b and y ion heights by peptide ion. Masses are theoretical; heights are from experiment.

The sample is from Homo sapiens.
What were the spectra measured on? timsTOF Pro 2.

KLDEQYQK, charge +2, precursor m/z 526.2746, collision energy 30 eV
275.171 ; intensité 22 <y2>,
357.213 ; intensité 23 <b3>,
438.235 ; intensité 55 <y3>,
486.256 ; intensité 100 <b4>,
566.293 ; intensité 46 <y4>,
614.314 ; intensité 41 <b5>,
695.336 ; intensité 39 <y5>,
777.378 ; intensité 27 <b6>,
810.363 ; intensité 59 <y6>,
905.436 ; intensité 10 <b7>,
923.447 ; intensité 45 <y7>

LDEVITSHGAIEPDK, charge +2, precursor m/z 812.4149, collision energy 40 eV
229.118 ; intensité 68 <b2>,
262.140 ; intensité 14 <y2>,
358.161 ; intensité 97 <b3>,
359.193 ; intensité 100 <y3>,
457.229 ; intensité 88 <b4>,
488.235 ; intensité 61 <y4>,
570.313 ; intensité 42 <b5>,
601.319 ; intensité 40 <y5>,
671.361 ; intensité 31 <b6>,
672.356 ; intensité 33 <y6>,
729.378 ; intensité 64 <y7>,
866.437 ; intensité 57 <y8>,
953.469 ; intensité 31 <y9>,
1054.516 ; intensité 51 <y10>,
1167.600 ; intensité 44 <y11>,
1265.637 ; intensité 15 <b12>

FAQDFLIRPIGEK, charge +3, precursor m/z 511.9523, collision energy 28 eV
276.155 ; intensité 31 <y2>,
333.177 ; intensité 18 <y3>,
406.753 ; intensité 21 <y7^2+>,
462.198 ; intensité 41 <b4>,
463.295 ; intensité 42 <y8^2+>,
536.829 ; intensité 93 <y9^2+>,
543.314 ; intensité 67 <y5>,
594.343 ; intensité 100 <y10^2+>,
658.372 ; intensité 53 <y11^2+>,
693.891 ; intensité 61 <y12^2+>,
694.372 ; intensité 43 <b12^2+>,
699.415 ; intensité 8 <y6>,
812.499 ; intensité 44 <y7>,
925.583 ; intensité 9 <y8>,
1072.651 ; intensité 17 <y9>

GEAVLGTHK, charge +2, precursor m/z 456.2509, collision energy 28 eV
258.108 ; intensité 12 <b3>,
284.172 ; intensité 80 <y2>,
357.177 ; intensité 44 <b4>,
385.219 ; intensité 39 <y3>,
442.241 ; intensité 75 <y4>,
555.325 ; intensité 79 <y5>,
654.393 ; intensité 100 <y6>,
725.430 ; intensité 54 <y7>,
765.389 ; intensité 34 <b8>

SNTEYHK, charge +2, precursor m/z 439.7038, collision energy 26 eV
284.172 ; intensité 40 <y2>,
447.235 ; intensité 53 <y3>,
576.278 ; intensité 11 <y4>,
677.325 ; intensité 100 <y5>,
791.368 ; intensité 11 <y6>

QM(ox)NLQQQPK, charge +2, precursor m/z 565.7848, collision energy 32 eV
244.166 ; intensité 45 <y2>,
372.224 ; intensité 97 <y3>,
500.283 ; intensité 100 <y4>,
855.468 ; intensité 47 <y7>,
1002.504 ; intensité 18 <y8>

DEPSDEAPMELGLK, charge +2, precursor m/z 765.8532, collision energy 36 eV
245.077 ; intensité 32 <b2>,
317.218 ; intensité 48 <y3>,
342.130 ; intensité 52 <b3>,
429.162 ; intensité 100 <b4>,
430.302 ; intensité 56 <y4>,
544.189 ; intensité 33 <b5>,
559.345 ; intensité 26 <y5>,
673.231 ; intensité 60 <b6>,
690.385 ; intensité 40 <y6>,
744.268 ; intensité 38 <b7>,
787.438 ; intensité 92 <y7>,
841.321 ; intensité 10 <b8>,
858.475 ; intensité 84 <y8>,
987.518 ; intensité 30 <y9>,
1102.545 ; intensité 10 <y10>,
1189.577 ; intensité 56 <y11>,
1286.630 ; intensité 34 <y12>

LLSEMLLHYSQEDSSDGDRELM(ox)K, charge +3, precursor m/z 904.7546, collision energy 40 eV
346.692 ; intensité 71 <y5^2+>,
407.232 ; intensité 30 <y3>,
432.716 ; intensité 100 <y7^2+>,
443.250 ; intensité 29 <b4>,
490.229 ; intensité 59 <y8^2+>,
574.291 ; intensité 35 <b5>,
577.261 ; intensité 70 <y10^2+>,
634.775 ; intensité 73 <y11^2+>,
687.375 ; intensité 59 <b6>,
780.374 ; intensité 74 <b13^2+>,
800.459 ; intensité 45 <b7>,
867.406 ; intensité 70 <b15^2+>,
888.373 ; intensité 34 <y15^2+>,
924.920 ; intensité 64 <b16^2+>,
937.518 ; intensité 14 <b8>,
956.903 ; intensité 51 <y16^2+>,
1013.445 ; intensité 30 <y17^2+>

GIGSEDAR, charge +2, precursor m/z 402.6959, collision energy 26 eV
246.156 ; intensité 27 <y2>,
361.183 ; intensité 8 <y3>,
490.226 ; intensité 8 <y4>,
559.236 ; intensité 10 <b6>,
577.258 ; intensité 22 <y5>,
634.279 ; intensité 100 <y6>

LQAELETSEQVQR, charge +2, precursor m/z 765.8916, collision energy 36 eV
242.150 ; intensité 100 <b2>,
303.178 ; intensité 31 <y2>,
313.187 ; intensité 62 <b3>,
402.246 ; intensité 51 <y3>,
442.230 ; intensité 44 <b4>,
530.305 ; intensité 52 <y4>,
555.314 ; intensité 48 <b5>,
659.347 ; intensité 12 <y5>,
684.356 ; intensité 25 <b6>,
746.379 ; intensité 27 <y6>,
785.404 ; intensité 35 <b7>,
847.427 ; intensité 62 <y7>,
872.436 ; intensité 23 <b8>,
976.469 ; intensité 43 <y8>,
1089.553 ; intensité 68 <y9>,
1218.596 ; intensité 32 <y10>,
1289.633 ; intensité 55 <y11>

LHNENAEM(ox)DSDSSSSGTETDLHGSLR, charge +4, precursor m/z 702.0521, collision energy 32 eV
285.161 ; intensité 72 <y5^2+>,
365.193 ; intensité 57 <b3>,
375.235 ; intensité 68 <y3>,
432.257 ; intensité 46 <y4>,
478.201 ; intensité 82 <b8^2+>,
569.315 ; intensité 72 <y5>,
593.297 ; intensité 69 <y11^2+>,
608.279 ; intensité 37 <b5>,
636.743 ; intensité 87 <b11^2+>,
636.813 ; intensité 57 <y12^2+>,
680.260 ; intensité 38 <b12^2+>,
680.329 ; intensité 71 <y13^2+>,
723.845 ; intensité 100 <y14^2+>,
767.292 ; intensité 35 <b14^2+>,
767.361 ; intensité 82 <y15^2+>,
797.426 ; intensité 18 <y7>,
808.358 ; intensité 22 <b7>,
955.394 ; intensité 15 <b8>,
999.421 ; intensité 41 <y19^2+>,
1027.517 ; intensité 15 <y9>

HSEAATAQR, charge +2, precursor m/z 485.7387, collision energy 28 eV
225.098 ; intensité 15 <b2>,
354.141 ; intensité 28 <b3>,
425.178 ; intensité 10 <b4>,
475.262 ; intensité 25 <y4>,
496.215 ; intensité 7 <b5>,
546.299 ; intensité 13 <y5>,
597.263 ; intensité 12 <b6>,
617.337 ; intensité 35 <y6>,
668.300 ; intensité 9 <b7>,
746.379 ; intensité 59 <y7>,
796.358 ; intensité 10 <b8>,
833.411 ; intensité 100 <y8>

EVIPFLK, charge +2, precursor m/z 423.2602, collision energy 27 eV
229.118 ; intensité 20 <b2>,
342.202 ; intensité 85 <b3>,
407.265 ; intensité 88 <y3>,
439.255 ; intensité 37 <b4>,
504.318 ; intensité 100 <y4>,
586.324 ; intensité 36 <b5>

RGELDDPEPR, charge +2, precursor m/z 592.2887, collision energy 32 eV
272.172 ; intensité 42 <y2>,
343.172 ; intensité 17 <b3>,
498.267 ; intensité 100 <y4>,
571.283 ; intensité 24 <b5>,
686.310 ; intensité 64 <b6>,
783.363 ; intensité 28 <b7>,
912.406 ; intensité 35 <b8>,
970.448 ; intensité 8 <y8>